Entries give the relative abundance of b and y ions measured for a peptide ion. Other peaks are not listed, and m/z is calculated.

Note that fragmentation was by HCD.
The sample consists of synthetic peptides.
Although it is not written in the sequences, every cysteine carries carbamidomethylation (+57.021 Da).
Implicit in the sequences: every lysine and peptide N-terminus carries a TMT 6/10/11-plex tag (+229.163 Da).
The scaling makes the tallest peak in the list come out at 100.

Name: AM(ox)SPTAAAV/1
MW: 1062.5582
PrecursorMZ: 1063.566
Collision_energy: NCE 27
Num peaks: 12
301.207 19 b1
331.198 2 y4
448.243 32 b2
529.298 18 y6
535.275 66 b3
616.330 7 y7
632.328 1 b4
733.375 22 b5
763.365 6 y8
804.412 61 b6
875.449 100 b7
946.487 87 b8

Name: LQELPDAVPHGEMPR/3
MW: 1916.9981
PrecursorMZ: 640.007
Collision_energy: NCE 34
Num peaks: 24
175.119 2 y1
272.172 4 y2
343.254 5 b1
363.671 39 y6^2+
412.198 70 y7^2+
461.732 2 y8^2+
471.313 8 b2
497.250 2 y9^2+
532.255 3 y4
589.276 38 y5
600.355 45 b3
603.290 3 y11^2+
665.372 1 b10^2+
713.440 71 b4
726.335 18 y6
758.404 1 b12^2+
823.388 100 y7
922.456 3 y8
925.519 31 b6
993.493 2 y9
996.556 39 b7
1095.625 23 b8
1108.520 2 y10
1205.573 6 y11

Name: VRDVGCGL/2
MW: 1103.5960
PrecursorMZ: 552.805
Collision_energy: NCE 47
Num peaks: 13
132.102 100 y1
189.123 60 y2
329.239 64 b1
349.154 24 y3
350.221 12 b4^2+
378.732 24 b5^2+
458.747 16 b6^2+
485.340 16 b2
487.258 8 b7^2+
600.367 24 b3
699.435 4 b4
756.457 16 b5
776.372 12 y7